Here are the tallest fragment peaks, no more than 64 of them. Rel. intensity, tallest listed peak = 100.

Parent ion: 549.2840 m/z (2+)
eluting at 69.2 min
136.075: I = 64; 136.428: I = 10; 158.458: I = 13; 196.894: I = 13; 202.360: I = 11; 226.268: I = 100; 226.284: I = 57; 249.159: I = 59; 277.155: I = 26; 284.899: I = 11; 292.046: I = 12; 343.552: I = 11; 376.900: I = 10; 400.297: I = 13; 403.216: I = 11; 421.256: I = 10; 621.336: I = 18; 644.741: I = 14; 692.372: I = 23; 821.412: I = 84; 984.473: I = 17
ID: LYEAAEVFR
Match probability: 99%
Modified residues: none
Mass error: -1.7 ppm
Intensity explained: 51%
From protein: Importin N-terminal domain-containing protein (CHLRE_01g034000v5, A0A2K3E702)
Residues: 507-515
Organism: Chlamydomonas reinhardtii
Order not shown by the fragments: A5-E6, V7-R9
Fragment ions: 136.075 (imm Y), 249.159 (a2), 277.155 (b2), 421.256 (y3), 621.336 (y5), 692.372 (y6), 821.412 (y7), 984.473 (y8)

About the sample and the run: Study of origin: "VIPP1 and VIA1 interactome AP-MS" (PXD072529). Species in the dataset: Synechocystis sp. PCC 6803 and Chlamydomonas reinhardtii. Digestion: trypsin. Fragmentation method: HCD.